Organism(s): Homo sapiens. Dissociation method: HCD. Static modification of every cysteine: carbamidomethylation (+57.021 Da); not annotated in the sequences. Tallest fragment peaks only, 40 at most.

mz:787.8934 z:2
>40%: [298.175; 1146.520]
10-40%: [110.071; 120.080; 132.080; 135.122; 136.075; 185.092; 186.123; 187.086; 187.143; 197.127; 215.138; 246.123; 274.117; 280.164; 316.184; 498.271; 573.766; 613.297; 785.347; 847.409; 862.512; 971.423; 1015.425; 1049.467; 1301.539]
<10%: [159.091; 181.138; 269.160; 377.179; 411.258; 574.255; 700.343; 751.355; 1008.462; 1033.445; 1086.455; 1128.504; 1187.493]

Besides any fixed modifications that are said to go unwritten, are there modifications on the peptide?
None.

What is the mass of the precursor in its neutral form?
With 1.00728 as the proton mass, (m/z − 1.00728) × 2 = 1573.772 Da.

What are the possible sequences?
LTTLPSDFCGLTHL
Estimated probability: 0.90

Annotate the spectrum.
- immonium H, 110.071
- immonium F, 120.080
- internal PS, 185.092
- a2, 187.143
- b2-H2O, 197.127
- b2, 215.138
- y2, 269.160
- b3-H2O, 298.175
- b3, 316.184
- b4-H2O, 411.258
- y10++, 573.766
- y6, 700.343
- y7, 847.409
- y9, 1049.467
- y10-H2O, 1128.504
- y10, 1146.520

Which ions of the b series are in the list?
b2 and b3.

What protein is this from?
Leucine-rich repeat-containing protein 59 (LRRC59, Q96AG4), residues 51 to 64.

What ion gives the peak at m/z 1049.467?
Ion: y9. m/z: 1049.467. Corresponds to the last 9 residues (SDFCGLTHL), charge 1+.

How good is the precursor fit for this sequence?
The theoretical value, m/z 787.8978, yields a relative error of -5.6 ppm.